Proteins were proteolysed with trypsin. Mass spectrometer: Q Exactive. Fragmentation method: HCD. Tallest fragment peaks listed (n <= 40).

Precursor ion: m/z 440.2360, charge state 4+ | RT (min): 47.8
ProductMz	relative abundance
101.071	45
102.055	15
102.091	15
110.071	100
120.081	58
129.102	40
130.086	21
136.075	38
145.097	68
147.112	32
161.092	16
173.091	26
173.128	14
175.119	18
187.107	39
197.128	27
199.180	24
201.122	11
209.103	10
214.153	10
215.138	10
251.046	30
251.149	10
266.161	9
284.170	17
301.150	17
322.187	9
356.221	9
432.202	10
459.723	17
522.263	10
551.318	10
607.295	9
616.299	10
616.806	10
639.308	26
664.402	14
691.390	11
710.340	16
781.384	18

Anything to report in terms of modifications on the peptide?
No, none.

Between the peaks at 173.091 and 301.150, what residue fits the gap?
Taking the difference yields 128.059, in agreement with glutamine (Q), residue mass 128.059.

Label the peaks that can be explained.
101.071 (imm(Q)), 102.055 (imm(E)), 110.071 (imm(H)), 129.102 (y1-H2O), 130.086 (y1-NH3), 145.097 (a2), 147.112 (y1), 173.091 (b2), 209.103 (internal HA), 251.149 (internal LH), 266.161 (y2-H2O), 284.170 (y2), 301.150 (b3), 322.187 (internal ALH), 459.723 (y8^2), 607.295 (y11-H2O^2), 616.299 (y11^2), 616.806 (y11^2 M+1), 639.308 (y5), 710.340 (y6), 781.384 (y7)

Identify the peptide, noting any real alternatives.
TAQLIEALHAAPEEHK (prob. 99%)

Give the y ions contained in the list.
y1, y2, y5, y6, y7, y8 and y11.

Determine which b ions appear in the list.
b2 and b3.

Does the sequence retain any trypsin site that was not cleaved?
None present.

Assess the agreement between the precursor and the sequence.
Calculated m/z 440.2350 implies an error of +2.3 ppm.